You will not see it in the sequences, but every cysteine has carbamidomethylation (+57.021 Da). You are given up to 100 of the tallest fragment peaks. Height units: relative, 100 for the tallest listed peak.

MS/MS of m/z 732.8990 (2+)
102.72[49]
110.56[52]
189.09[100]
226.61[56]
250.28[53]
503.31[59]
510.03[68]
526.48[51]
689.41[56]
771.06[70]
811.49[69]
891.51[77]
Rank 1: TSINSATTSVIKDK
P(correct): 90%
Modifications: none
Formula: C61H109N17O24
Precursor error: +0.2 ppm
Explained intensity: 38%
Source protein: N-acetylmuramoyl-L-alanine amidase LytC (lytC, Q02114)
Location: 183-196
Protein's organism: Bacillus subtilis
Measured neutral mass: 1463.783 Da
Fragment assignments:
mz,ion
189.09,b(2)
503.31,y(4)
689.41,y(6)
891.51,y(8)

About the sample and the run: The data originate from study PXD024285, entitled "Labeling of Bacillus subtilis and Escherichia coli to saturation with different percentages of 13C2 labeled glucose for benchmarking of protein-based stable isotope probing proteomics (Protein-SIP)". Species listed for the study: Escherichia coli and Bacillus subtilis subsp. subtilis 6051-HGW. Benchmark for protein-based stable isotope probing: Escherichia coli and Bacillus subtilis pure cultures were grown to saturation labeling with glucose in which 0 to 10% was replaced by single-carbon labeled 13C2 glucose (eight levels, triplicate cultures). Proteomes were measured to test algorithms estimating 13C content of peptides. The digest was prepared with trypsin. The mass spectrometer used was Q Exactive Plus, with HCD as the fragmentation method.